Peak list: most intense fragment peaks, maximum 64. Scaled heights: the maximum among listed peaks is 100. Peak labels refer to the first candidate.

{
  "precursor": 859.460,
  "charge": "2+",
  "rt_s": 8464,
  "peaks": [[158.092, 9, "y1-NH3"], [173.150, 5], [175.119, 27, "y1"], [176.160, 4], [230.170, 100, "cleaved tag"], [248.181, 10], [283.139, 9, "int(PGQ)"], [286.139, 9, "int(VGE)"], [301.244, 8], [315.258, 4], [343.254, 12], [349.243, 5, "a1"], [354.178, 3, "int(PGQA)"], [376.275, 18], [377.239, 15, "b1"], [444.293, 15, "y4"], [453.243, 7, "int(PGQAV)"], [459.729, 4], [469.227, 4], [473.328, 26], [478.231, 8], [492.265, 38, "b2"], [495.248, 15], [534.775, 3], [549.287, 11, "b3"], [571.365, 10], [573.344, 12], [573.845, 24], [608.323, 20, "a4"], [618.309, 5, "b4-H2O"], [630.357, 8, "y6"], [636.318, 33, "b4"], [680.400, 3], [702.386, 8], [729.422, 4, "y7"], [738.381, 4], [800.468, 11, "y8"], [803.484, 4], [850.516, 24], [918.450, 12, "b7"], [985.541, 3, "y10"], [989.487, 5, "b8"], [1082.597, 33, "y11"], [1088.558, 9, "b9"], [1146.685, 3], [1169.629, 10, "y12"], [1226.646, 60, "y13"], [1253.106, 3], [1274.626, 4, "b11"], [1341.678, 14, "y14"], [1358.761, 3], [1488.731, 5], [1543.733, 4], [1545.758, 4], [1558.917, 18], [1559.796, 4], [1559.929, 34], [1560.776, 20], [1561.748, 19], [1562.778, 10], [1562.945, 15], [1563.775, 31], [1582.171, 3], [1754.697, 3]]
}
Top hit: (tmt)-FDGSPGQAVGEVVAR
Confidence in the match: 0.99
Modified residues: a TMT 6/10/11-plex tag on the N-terminus
Elemental formula: C72[13C]4H121N20[15N]O24
Intensity explained: 55%
Bonds covered: 10 of 14
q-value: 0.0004
Protein: Signal-induced proliferation-associated protein 1 (SIPA1, Q96FS4)
Stretches of unproven order: G6-Q7, G10-E11, V12-A14

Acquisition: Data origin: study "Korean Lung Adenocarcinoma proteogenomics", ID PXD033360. Source organism: Homo sapiens. The sample was digested using trypsin. The instrument in this experiment was Q Exactive; ions were fragmented by HCD.